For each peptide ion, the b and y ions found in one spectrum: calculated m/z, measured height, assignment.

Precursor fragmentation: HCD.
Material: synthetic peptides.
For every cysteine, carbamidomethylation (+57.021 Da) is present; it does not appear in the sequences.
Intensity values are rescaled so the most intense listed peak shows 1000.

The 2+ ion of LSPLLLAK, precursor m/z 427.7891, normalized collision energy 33
  741.487	180 (y7)
  654.455	790 (y6)
  557.402	450 (y5)
  524.344	50 (b5)
  444.318	580 (y4)
  411.260	80 (b4)
  371.247	20 (y7(2+))
  331.234	350 (y3)
  327.731	1000 (y6(2+))
  298.176	70 (b3)
  279.205	10 (y5(2+))
  218.150	270 (y2)
  201.123	330 (b2)
  147.113	200 (y1)

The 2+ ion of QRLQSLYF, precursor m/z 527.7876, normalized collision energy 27
  889.489	500 (b7)
  726.426	1000 (b6)
  613.342	190 (b5)
  526.310	80 (b4)
  445.248	40 (b7(2+))
  398.251	10 (b3)
  363.716	70 (b6(2+))
  329.150	430 (y2)
  307.174	50 (b5(2+))
  285.167	20 (b2)
  166.086	670 (y1)

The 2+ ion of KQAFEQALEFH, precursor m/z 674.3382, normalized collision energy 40
  1091.516	20 (y9)
  1045.531	10 (b9)
  916.489	20 (b8)
  873.410	20 (y7)
  803.405	30 (b7)
  732.367	20 (b6)
  616.309	50 (y5)
  604.309	30 (b5)
  545.272	60 (y4)
  475.266	10 (b4)
  432.188	90 (y3)
  328.198	40 (b3)
  303.145	330 (y2)
  257.161	60 (b2)
  156.077	1000 (y1)